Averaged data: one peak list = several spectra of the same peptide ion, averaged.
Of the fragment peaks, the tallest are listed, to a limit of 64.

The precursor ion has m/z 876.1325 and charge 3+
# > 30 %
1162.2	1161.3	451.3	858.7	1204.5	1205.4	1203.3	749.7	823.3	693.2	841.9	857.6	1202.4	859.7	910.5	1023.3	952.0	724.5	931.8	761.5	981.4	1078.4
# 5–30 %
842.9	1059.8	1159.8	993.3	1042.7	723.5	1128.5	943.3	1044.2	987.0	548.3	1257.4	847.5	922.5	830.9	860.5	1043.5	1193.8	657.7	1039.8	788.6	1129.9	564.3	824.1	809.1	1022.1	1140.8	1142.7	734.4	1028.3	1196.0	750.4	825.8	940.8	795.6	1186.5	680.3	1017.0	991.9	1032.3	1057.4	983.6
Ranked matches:
#1 (itraq8)-GSATLSMAYAGALFADAC(cam)LK(itraq8) | probable
Molecular formula: C102[13C]14H188N28[15N]2O34S2
Order not shown by the fragments: G1-L5, S6-Y9
Peaks accounted for:
451.3,y1
858.7,b15²⁺
749.7,b13²⁺
823.3,b14²⁺
693.2,b12²⁺
910.5,y5
1023.3,b18-H2O²⁺ or b8
952.0,b17²⁺
724.5,y3
981.4,y6
1128.5,y7
1257.4,b10
657.7,b11²⁺
564.3,y2
734.4,b5
795.6,y4
1186.5,b9
1032.3,b18²⁺

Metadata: Biological source: Arabidopsis thaliana. Fragmentation used: CID. Fragment masses are of low resolution, good to about 0.5 m/z.